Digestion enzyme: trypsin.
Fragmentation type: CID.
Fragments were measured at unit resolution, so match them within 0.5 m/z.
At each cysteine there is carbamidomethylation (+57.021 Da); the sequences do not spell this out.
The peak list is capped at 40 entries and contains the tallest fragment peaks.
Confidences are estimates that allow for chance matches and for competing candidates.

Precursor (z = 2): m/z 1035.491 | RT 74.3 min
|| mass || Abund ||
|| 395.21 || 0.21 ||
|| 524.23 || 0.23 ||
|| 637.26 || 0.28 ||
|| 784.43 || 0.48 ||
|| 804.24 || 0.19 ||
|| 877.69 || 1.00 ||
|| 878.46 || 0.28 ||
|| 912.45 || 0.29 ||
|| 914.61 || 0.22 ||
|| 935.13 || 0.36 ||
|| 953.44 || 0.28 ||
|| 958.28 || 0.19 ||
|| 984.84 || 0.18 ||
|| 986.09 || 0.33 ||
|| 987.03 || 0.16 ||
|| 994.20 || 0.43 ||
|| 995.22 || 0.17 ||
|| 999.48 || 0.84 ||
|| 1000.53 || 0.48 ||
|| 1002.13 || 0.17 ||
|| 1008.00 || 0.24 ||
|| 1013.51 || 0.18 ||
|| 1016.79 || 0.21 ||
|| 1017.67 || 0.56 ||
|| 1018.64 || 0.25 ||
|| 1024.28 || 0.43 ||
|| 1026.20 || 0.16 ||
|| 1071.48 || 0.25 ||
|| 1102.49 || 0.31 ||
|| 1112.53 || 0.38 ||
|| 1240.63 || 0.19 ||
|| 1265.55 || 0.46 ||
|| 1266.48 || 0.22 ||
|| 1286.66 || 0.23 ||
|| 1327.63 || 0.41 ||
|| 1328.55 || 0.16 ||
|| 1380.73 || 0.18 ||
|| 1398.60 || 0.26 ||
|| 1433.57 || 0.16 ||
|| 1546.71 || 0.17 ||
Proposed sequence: LEEGDQASQLSQFLEGYR [0.99]
Mods: none
Monoisotopic mass: 2068.9702 Da
Backbone bonds with an ion: 11 of 17
Neutral mass: 2068.967 Da
Order not fixed by the main ion series: L1-E2, E3-Q6, G16-R18
Identified fragments:
395.21: y3
524.23: y4
637.26: y5
784.43: y6
912.45: y7
999.48: y8
1112.53: y9
1240.63: y10
1327.63: y11
1398.60: y12
914.61: y16(2+)
958.28: b9
1071.48: b10
1286.66: b12
1433.57: b13
1546.71: b14
1380.73: y12-18
1000.53: y8 M+1
1328.55: y11 M+1